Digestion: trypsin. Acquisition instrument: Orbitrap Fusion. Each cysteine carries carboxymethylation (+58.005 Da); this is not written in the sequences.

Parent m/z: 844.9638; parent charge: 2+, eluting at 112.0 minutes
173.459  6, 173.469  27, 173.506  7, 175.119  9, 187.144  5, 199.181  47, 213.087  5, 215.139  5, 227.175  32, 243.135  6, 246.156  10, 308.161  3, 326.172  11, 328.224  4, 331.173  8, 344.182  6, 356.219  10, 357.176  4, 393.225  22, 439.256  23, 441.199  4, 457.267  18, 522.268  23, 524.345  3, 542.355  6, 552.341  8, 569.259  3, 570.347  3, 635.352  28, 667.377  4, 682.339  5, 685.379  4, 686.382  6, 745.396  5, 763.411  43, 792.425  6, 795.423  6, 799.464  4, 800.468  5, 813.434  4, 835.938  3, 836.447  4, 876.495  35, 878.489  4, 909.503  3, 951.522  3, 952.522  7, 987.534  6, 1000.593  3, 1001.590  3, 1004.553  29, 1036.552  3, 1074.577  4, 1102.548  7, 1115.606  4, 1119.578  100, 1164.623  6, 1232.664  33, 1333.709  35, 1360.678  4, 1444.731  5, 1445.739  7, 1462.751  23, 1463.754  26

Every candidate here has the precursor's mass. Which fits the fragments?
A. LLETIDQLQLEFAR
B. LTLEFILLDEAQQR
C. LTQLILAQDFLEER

Pick A, LLETIDQLQLEFAR. b and y ions matched: 18 for A, 5 for B and 2 for C.

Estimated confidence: 0.99
Assignments:
mz,ion
175.119,y1
246.156,y2
393.225,y3
522.268,y4
635.352,y5
763.411,y6
876.495,y7
1004.553,y8
1119.578,y9
1232.664,y10
1333.709,y11
1462.751,y12
227.175,b2
356.219,b3
457.267,b4
570.347,b5
685.379,b6
813.434,b7
745.396,y6-H2O
987.534,y8-NH3
1102.548,y9-NH3
1444.731,y12-H2O
1445.739,y12-NH3
439.256,b4-H2O
552.341,b5-H2O
795.423,b7-H2O
909.503,b8-NH3
199.181,a2
328.224,a3
542.355,a5
836.447,prec-NH3++
187.144,internal-TI-CO
215.139,internal-TI
243.135,internal-LE
326.172,internal-LET-H2O
344.182,internal-LET
357.176,internal-IDQ
1463.754,y12 isotope